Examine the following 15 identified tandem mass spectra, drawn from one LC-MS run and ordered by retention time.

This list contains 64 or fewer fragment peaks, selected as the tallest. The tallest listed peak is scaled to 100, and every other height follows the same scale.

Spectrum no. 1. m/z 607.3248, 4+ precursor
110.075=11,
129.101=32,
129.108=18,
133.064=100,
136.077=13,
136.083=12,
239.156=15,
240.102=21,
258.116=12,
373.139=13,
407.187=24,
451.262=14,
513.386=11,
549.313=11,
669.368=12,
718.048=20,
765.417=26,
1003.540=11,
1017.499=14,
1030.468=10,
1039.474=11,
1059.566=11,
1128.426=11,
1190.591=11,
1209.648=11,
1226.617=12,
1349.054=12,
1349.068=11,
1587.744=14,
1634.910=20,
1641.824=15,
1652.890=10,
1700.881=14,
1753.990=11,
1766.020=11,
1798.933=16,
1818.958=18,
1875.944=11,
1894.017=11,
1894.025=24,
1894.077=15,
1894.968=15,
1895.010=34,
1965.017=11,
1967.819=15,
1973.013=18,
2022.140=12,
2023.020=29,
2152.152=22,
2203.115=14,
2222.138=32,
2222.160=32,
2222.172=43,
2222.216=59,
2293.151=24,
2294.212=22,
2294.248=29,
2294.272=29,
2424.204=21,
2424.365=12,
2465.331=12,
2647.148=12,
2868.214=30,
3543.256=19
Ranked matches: {"KKAVIQHFQEKVESLEQEAAN": 0.90}
Elemental formula: C106H172N30O35; Intensity explained: 30%; Bonds covered: 9 of 20; Protein: Amyloid-beta precursor protein (APP, P05067); Species: Homo sapiens
Peak identities: 133.064: y1 | 129.101: b2 2+ | 1209.648: b10 | 669.368: b11 2+ | 1652.890: b14 | 1766.020: b15 | 1895.010: b16 | 2023.020: b17 | 2152.152: b18 | 718.048: b18 3+ | 2294.212: b20 | 765.417: b20 3+ | 258.116: y3-NH3 | 1634.910: b14-H2O | 1003.540: b17-NH3 2+

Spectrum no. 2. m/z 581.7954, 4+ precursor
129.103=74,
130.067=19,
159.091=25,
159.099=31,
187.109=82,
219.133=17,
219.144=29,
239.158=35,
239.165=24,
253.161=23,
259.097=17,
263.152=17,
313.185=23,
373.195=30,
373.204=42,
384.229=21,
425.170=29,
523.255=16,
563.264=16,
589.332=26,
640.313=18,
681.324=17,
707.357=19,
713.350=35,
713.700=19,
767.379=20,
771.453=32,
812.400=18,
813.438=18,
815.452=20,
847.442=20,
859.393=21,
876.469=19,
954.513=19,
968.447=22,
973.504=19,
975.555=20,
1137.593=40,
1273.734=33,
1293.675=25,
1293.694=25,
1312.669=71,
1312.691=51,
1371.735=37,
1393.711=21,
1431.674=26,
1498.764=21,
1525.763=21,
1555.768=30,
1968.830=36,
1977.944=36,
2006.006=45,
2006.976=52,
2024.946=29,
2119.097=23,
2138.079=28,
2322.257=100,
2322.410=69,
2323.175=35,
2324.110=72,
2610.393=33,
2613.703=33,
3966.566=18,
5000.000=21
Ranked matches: {"SPKESPFRHVFWGSGSHTLPA": 0.90}
Elemental formula: C107H154N30O29; Intensity explained: 21%; Bonds covered: 6 of 20; Protein: Transferrin receptor protein 1 (TFRC, P02786); Species: Homo sapiens
Peak identities: 187.109: y2 | 313.185: b3 | 1312.669: b11 | 1498.764: b12 | 1555.768: b13 | 2024.946: b18 | 2138.079: b19 | 713.350: b19 3+ | 767.379: y14-H2O 2+ | 2006.976: b18-H2O | 159.091: Imm-W

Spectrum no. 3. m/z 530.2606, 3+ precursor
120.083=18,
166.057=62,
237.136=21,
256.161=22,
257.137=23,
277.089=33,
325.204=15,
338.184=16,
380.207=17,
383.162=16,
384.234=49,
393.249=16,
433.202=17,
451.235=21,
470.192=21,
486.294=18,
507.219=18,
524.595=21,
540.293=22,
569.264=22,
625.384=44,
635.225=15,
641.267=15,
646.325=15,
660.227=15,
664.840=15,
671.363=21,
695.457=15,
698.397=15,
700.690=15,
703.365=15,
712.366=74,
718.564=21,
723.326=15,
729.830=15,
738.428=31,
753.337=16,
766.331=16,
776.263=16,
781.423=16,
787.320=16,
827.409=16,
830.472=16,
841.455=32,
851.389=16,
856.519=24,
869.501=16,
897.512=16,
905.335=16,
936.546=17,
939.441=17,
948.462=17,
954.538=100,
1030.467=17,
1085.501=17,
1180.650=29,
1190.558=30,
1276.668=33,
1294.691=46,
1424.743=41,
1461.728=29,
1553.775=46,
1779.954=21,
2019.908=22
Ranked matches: {"LKVHFLTDPENEM(+15.99)": 0.90}
Elemental formula: C70H109N17O23S; Intensity explained: 36%; Bonds covered: 5 of 12; Protein: Tumor necrosis factor alpha-induced protein 3 (TNFAIP3, P21580); Species: Homo sapiens
Peak identities: 166.057: y1 | 635.225: y5 | 625.384: b5 | 954.538: b8 | 1180.650: b10 | 1294.691: b11 | 712.366: b12 2+ | 277.089: y2-H2O | 787.320: y7-CH4SO | 729.830: y12-NH3 2+ | 936.546: b8-H2O | 1276.668: b11-H2O | 703.365: b12-H2O 2+ | 524.595: p-NH3 3+ | 470.192: internal PENE | 120.083: Imm-F

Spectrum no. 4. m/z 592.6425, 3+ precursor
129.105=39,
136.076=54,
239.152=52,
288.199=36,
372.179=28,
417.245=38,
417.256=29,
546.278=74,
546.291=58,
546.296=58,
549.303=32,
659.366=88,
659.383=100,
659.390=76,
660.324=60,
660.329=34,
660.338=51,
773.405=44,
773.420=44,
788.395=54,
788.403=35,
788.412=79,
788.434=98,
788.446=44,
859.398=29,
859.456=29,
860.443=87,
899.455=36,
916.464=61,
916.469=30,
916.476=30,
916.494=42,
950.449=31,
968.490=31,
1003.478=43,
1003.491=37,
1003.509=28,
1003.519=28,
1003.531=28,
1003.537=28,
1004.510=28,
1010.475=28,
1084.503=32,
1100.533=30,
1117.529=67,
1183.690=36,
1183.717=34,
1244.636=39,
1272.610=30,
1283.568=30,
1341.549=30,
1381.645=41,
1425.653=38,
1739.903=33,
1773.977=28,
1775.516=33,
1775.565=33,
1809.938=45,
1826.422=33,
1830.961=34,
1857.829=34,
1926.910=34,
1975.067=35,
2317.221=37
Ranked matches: {"KSQSTQISQELEELR": 0.99}
Elemental formula: C73H126N22O29; Intensity explained: 26%; Bonds covered: 9 of 14; Protein: Low affinity immunoglobulin epsilon Fc receptor (FCER2, P06734); Species: Homo sapiens
Peak identities: 288.199: y2 | 417.245: y3 | 546.291: y4 | 659.366: y5 | 788.412: y6 | 916.476: y7 | 1003.509: y8 | 1244.636: y10 | 660.329: b6 | 773.420: b7 | 860.443: b8 | 1117.529: b10 | 899.455: y7-NH3 | 1100.533: b10-NH3 | 372.179: internal ELE

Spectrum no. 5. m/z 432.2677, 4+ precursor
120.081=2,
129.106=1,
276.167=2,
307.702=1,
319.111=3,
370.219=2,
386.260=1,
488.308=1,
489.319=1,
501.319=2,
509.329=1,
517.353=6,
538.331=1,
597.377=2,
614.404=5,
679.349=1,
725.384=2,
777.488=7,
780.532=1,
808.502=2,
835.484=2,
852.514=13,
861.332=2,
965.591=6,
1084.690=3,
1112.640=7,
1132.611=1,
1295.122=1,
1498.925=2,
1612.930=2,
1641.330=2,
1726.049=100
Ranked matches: {"IPRLRTDLFPKTRI": 0.90}
Elemental formula: C79H136N24O19; Intensity explained: 80%; Bonds covered: 5 of 13; Protein: Serglycin (SRGN, P10124); Species: Homo sapiens
Peak identities: 517.353: y4 | 614.404: y5 | 307.702: y5 2+ | 1612.930: y13 | 538.331: y13 3+ | 852.514: b7 | 965.591: b8 | 1112.640: b9 | 597.377: y5-NH3 | 1498.925: y12-NH3 | 835.484: b7-NH3 | 1726.049: p | 120.081: Imm-F

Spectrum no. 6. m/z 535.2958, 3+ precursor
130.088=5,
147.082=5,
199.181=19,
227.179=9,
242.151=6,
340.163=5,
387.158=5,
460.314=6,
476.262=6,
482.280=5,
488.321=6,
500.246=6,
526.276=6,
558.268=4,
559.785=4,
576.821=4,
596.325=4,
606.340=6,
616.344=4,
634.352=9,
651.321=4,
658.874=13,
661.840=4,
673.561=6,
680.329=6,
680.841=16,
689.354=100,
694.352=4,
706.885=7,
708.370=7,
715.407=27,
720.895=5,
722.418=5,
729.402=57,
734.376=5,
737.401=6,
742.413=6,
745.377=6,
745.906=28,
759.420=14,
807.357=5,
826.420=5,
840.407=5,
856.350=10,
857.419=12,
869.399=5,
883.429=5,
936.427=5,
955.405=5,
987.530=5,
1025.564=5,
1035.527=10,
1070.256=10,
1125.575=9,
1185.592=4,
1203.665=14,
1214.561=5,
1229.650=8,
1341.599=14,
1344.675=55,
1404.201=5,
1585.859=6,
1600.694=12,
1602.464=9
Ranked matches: {"LLWRANTDRAFLQ": 0.99}
Elemental formula: C73H114N22O19; Intensity explained: 49%; Bonds covered: 7 of 12; Protein: Lymphotoxin-alpha (LTA, P01374); Species: Homo sapiens
Peak identities: 147.082: y1 | 634.352: y5 | 1035.527: y9 | 596.325: y10 2+ | 689.354: y11 2+ | 745.906: y12 2+ | 227.179: b2 | 1344.675: b11 | 729.402: b12 2+ | 242.151: y2-H2O | 680.329: y11-H2O 2+ | 680.841: y11-NH3 2+ | 737.401: b6-NH3 | 720.895: b12-NH3 2+ | 199.181: a2

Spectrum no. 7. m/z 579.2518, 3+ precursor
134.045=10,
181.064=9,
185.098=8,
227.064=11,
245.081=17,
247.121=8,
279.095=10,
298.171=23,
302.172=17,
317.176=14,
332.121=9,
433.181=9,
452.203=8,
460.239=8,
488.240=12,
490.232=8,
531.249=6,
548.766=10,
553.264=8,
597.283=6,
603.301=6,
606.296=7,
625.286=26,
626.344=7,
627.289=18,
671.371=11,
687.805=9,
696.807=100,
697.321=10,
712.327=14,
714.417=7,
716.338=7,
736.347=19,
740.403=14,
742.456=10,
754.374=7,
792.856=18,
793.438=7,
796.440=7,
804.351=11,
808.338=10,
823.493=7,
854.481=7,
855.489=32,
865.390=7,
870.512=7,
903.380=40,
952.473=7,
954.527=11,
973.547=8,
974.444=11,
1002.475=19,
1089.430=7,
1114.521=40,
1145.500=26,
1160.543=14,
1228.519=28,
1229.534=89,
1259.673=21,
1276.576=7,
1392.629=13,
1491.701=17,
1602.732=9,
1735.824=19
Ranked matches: {"EDVYDCRVEHWGLD": 0.99}
Elemental formula: C75H106N20O26S; Intensity explained: 42%; Bonds covered: 8 of 13; Protein: HLA class II histocompatibility antigen, DR alpha chain (HLA-DRA, P01903); Species: Homo sapiens
Peak identities: 134.045: y1 | 247.121: y2 | 490.232: y4 | 627.289: y5 | 1114.521: y9 | 1229.534: y10 | 1392.629: y11 | 696.807: y11 2+ | 1491.701: y12 | 245.081: b2 | 1602.732: b13 | 548.766: y9-H2O 2+ | 687.805: y11-H2O 2+ | 227.064: b2-H2O | 1228.519: b10-H2O | 792.856: b13-H2O 2+ | 279.095: internal YD

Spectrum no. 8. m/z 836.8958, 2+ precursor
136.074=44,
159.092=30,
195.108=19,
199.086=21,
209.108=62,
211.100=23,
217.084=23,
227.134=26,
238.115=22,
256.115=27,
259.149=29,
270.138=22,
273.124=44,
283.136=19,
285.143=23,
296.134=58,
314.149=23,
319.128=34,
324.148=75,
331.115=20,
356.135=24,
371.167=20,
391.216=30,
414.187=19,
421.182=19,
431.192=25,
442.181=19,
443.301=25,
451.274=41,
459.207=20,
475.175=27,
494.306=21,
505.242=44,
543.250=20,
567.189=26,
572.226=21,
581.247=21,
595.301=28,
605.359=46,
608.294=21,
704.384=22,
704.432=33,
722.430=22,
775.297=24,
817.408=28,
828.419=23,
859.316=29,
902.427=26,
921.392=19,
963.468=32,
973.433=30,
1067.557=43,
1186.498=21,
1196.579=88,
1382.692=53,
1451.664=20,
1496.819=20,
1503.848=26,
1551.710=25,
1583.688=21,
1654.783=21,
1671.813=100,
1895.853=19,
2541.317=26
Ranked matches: {"AHSILTVSEEEWNTG": 0.90}
Elemental formula: C72H109N19O27; Intensity explained: 32%; Bonds covered: 6 of 14
Peak identities: 209.108: b2 | 296.134: b3 | 722.430: b7 | 1067.557: b10 | 1196.579: b11 | 1382.692: b12 | 273.124: y3-H2O | 459.207: y4-H2O | 391.216: b4-H2O | 605.359: b6-H2O | 704.432: b7-H2O | 828.419: p-NH3 2+ | 451.274: internal HSIL | 475.175: internal SEEE | 159.092: Imm-W

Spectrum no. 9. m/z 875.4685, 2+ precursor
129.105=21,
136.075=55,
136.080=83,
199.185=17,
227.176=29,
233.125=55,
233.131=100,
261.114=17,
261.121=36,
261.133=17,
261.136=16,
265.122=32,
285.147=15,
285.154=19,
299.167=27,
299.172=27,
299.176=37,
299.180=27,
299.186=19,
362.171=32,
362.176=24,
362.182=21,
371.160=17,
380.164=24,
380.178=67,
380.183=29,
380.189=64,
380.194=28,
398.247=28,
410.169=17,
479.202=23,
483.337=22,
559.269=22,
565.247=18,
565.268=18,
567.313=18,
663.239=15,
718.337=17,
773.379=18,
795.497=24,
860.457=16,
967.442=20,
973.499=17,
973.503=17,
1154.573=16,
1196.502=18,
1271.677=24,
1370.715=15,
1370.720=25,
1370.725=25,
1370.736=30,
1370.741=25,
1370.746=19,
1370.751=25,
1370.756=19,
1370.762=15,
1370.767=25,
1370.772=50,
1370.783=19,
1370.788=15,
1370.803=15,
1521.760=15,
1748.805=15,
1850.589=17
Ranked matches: {"IGQVLSTLKSEDVPYT": 0.90}
Elemental formula: C78H128N18O27; Intensity explained: 15%; Bonds covered: 4 of 15; Protein: V-type proton ATPase subunit S1 (ATP6AP1, Q15904); Species: Homo sapiens
Peak identities: 380.183: y3 | 299.172: b3 | 398.247: b4 | 1271.677: b12 | 1370.751: b13 | 265.122: y2-H2O | 362.171: y3-H2O | 136.075: Imm-Y

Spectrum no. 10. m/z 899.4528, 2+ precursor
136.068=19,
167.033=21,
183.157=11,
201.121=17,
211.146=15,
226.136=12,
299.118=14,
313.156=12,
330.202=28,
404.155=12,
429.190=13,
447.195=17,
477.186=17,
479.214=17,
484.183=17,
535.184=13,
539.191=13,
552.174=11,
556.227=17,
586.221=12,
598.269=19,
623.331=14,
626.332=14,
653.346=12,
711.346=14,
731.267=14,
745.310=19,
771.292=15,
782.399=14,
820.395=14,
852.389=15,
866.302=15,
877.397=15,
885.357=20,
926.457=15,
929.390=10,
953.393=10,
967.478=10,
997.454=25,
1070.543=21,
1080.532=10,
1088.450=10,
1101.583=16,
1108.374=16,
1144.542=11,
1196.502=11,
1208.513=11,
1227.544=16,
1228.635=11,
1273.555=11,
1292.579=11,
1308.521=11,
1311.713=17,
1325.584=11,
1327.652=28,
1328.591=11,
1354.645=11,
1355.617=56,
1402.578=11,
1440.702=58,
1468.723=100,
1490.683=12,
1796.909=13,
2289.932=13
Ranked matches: {"YRYDLASGATEQLPLT": 0.99}
Elemental formula: C80H124N20O27; Intensity explained: 36%; Bonds covered: 8 of 15; Protein: Sortilin-related receptor (SORL1, Q92673); Species: Homo sapiens
Peak identities: 330.202: y3 | 598.269: b4 | 711.346: b5 | 782.399: b6 | 926.457: b8 | 997.454: b9 | 1227.544: b11 | 1355.617: b12 | 1468.723: b13 | 1070.543: y11-NH3 | 852.389: b7-NH3 | 1080.532: b10-H2O | 1440.702: a13

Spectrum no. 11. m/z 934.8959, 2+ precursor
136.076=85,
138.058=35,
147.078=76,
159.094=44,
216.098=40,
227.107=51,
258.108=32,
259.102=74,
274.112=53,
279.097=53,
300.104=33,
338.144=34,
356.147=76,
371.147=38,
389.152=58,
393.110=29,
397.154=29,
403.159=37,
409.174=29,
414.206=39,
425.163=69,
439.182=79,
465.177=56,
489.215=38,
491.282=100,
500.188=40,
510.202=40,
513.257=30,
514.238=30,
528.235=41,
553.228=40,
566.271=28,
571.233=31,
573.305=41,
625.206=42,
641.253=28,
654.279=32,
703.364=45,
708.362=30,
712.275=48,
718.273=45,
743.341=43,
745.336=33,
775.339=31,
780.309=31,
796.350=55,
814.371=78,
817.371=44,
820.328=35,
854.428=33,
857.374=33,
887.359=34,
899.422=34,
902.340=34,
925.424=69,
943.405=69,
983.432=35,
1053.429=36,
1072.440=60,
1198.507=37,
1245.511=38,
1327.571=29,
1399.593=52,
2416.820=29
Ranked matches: {"TNPEETAAEESWDYVQ": 0.90}
Elemental formula: C80H113N19O33; Intensity explained: 39%; Bonds covered: 7 of 15; Protein: Leukocyte antigen CD37 (CD37, P11049); Species: Homo sapiens
Peak identities: 147.078: y1 | 216.098: b2 | 571.233: b5 | 743.341: b7 | 814.371: b8 | 943.405: b9 | 1072.440: b10 | 780.309: y6-NH3 | 425.163: b4-NH3 | 553.228: b5-H2O | 654.279: b6-H2O | 796.350: b8-H2O | 925.424: b9-H2O | 1327.571: b12-H2O | 356.147: internal PEE | 389.152: internal SWD | 403.159: internal ESW | 465.177: internal WDY | 528.235: internal PEETA | 136.076: Imm-Y | 159.094: Imm-W

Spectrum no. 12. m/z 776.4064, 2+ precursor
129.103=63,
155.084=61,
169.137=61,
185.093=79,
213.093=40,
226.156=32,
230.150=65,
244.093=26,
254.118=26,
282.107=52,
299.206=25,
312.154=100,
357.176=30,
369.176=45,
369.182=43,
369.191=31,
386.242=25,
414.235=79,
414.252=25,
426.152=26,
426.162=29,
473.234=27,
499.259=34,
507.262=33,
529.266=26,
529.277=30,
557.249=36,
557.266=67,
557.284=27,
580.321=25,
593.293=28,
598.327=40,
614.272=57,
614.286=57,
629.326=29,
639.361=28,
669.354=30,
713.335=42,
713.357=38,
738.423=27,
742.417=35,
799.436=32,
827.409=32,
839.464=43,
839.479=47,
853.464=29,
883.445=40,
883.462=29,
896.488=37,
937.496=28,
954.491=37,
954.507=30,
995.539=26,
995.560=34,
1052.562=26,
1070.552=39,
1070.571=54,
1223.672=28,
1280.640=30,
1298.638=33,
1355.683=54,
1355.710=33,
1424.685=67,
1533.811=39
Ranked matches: {"SPDSAVGVQWPRGPV": 0.90}
Elemental formula: C69H106N20O21; Intensity explained: 17%; Bonds covered: 6 of 14; Protein: Inactive tyrosine-protein kinase PRAG1 (PRAG1, Q86YV5); Species: Homo sapiens
Peak identities: 839.464: y7 | 995.539: y9 | 185.093: b2 | 557.249: b6 | 614.272: b7 | 713.357: b8 | 1280.640: b12 | 669.354: b13 2+ | 282.107: b3-H2O | 529.266: a6

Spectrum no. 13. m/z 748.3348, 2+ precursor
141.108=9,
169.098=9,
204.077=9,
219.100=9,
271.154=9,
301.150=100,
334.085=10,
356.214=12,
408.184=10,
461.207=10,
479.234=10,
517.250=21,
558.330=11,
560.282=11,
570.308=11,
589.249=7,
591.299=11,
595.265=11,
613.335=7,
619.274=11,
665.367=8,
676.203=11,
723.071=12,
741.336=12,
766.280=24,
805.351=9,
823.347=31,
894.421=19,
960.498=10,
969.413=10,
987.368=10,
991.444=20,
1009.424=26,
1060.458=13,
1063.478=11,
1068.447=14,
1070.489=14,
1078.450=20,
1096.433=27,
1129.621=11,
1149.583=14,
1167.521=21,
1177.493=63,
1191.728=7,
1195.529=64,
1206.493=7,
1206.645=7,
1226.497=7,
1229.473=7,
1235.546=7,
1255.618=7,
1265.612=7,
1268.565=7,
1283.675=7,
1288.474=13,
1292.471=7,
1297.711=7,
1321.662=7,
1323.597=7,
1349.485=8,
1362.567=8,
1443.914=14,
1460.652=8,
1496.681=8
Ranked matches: {"(-17.03)-QPWHSFGADSVPAN": 0.90}
Elemental formula: C68H90N18O21; Intensity explained: 47%; Bonds covered: 6 of 13; Protein: Amyloid-beta precursor protein (APP, P05067); Species: Homo sapiens
Peak identities: 301.150: y3 | 619.274: b5 | 823.347: b7 | 894.421: b8 | 1009.424: b9 | 1096.433: b10 | 1195.529: b11 | 805.351: b7-H2O | 991.444: b9-H2O | 1078.450: b10-H2O | 1177.493: b11-H2O | 589.249: b11-H2O 2+ | 1068.447: a10 | 1167.521: a11 | 169.098: internal PA

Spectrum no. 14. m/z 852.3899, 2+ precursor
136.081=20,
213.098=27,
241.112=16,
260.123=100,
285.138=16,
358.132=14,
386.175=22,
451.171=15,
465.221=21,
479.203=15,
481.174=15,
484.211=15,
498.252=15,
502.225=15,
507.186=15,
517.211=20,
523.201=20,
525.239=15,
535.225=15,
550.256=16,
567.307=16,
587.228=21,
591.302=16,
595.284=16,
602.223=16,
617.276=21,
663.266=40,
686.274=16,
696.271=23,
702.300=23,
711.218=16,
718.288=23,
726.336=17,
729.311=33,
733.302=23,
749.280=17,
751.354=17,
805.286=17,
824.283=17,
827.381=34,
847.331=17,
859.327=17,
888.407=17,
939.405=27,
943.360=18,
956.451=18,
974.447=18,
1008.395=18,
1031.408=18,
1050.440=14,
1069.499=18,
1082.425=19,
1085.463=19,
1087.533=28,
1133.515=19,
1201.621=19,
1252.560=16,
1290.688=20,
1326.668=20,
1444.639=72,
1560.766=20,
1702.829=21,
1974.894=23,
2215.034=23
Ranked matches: {"TPLDPSTDFLNQDPSG": 0.90}
Elemental formula: C73H110N18O29; Intensity explained: 25%; Bonds covered: 5 of 15; Protein: Phosphatidylinositol-3,5-bisphosphate 3-phosphatase MTMR4 (MTMR4, Q9NYA4); Species: Homo sapiens
Peak identities: 260.123: y3 | 617.276: y6 | 827.381: b8 | 974.447: b9 | 1087.533: b10 | 1201.621: b11 | 1444.639: b13 | 956.451: b9-H2O | 1069.499: b10-H2O | 358.132: internal NQD

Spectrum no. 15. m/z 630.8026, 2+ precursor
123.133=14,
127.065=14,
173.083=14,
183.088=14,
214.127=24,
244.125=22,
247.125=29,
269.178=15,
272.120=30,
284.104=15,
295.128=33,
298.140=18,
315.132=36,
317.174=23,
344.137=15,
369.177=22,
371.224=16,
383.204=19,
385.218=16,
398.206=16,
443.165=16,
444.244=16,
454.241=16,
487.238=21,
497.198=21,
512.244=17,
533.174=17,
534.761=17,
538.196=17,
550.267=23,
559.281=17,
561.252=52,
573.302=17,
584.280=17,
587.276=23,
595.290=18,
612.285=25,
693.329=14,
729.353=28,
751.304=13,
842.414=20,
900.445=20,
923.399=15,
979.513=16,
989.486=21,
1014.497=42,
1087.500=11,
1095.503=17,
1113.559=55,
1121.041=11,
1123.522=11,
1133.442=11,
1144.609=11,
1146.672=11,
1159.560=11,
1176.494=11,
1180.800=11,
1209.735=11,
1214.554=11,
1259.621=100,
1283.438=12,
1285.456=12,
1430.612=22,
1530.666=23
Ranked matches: {"GDVIDSIEANVE": 0.99}
Elemental formula: C52H85N13O23; Intensity explained: 30%; Bonds covered: 7 of 11; Protein: Syntaxin-7 (STX7, O15400); Species: Homo sapiens
Peak identities: 247.125: y2 | 561.252: y5 | 989.486: y9 | 272.120: b3 | 385.218: b4 | 587.276: b6 | 900.445: b9 | 1014.497: b10 | 1113.559: b11 | 344.137: y3-NH3 | 1095.503: b11-H2O | 244.125: a3 | 559.281: a6 | 315.132: internal EAN

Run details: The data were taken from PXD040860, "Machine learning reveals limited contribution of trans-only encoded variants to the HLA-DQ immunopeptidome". The sample analysed here came from Homo sapiens. Conditions of this sample: run type: fraction series; strain: IHW09093; material: HLA-homozygous B lymphoblastoid cells; medium: RPMI with 15% fetal bovine serum and sodium pyruvate; extract: HLA-DQ-bound peptides (SPVL3 antibody affinity eluate); fraction: RP-HPLC fraction 22. No digest: the peptides were measured without adding a protease. These spectra were measured on TripleTOF 5600.